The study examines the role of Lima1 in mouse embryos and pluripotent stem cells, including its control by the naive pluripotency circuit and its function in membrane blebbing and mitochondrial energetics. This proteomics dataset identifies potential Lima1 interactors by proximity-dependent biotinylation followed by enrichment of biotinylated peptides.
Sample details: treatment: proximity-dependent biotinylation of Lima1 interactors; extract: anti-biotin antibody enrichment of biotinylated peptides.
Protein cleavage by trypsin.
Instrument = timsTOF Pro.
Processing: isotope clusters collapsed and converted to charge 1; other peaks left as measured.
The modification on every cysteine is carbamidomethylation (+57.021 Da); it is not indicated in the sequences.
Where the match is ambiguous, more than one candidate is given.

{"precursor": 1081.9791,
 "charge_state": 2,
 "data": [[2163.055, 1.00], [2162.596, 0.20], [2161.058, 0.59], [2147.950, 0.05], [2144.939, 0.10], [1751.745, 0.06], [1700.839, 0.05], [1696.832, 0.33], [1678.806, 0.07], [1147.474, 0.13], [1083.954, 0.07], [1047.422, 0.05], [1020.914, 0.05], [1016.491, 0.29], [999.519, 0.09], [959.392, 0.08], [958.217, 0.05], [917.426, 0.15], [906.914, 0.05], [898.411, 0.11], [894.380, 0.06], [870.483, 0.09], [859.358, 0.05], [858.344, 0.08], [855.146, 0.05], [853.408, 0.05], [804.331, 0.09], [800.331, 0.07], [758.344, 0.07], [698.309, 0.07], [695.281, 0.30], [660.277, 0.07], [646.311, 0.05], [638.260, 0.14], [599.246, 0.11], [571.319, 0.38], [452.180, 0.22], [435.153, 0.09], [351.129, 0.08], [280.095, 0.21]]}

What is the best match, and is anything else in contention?
  LVSSPCCIVTSTYGWTANM(ox) | near certain

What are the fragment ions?
- 695.281: y6
- 1016.491: b9
- 452.180: y4
- 280.095: y2
- 917.426: b8
- 638.260: y5
- 1147.474: y10
- 804.331: b7
- 435.153: y4-NH3
- 351.129: y3
- 959.392: y8
- 858.344: y7

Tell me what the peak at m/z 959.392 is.
At m/z 959.392 the ion is y8, which denotes the last 8 residues (TYGWTANM), charge 1+.

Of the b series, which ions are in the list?
b7, b8 and b9.

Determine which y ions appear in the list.
y2, y3, y4, y5, y6, y7, y8 and y10.

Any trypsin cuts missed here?
There are none.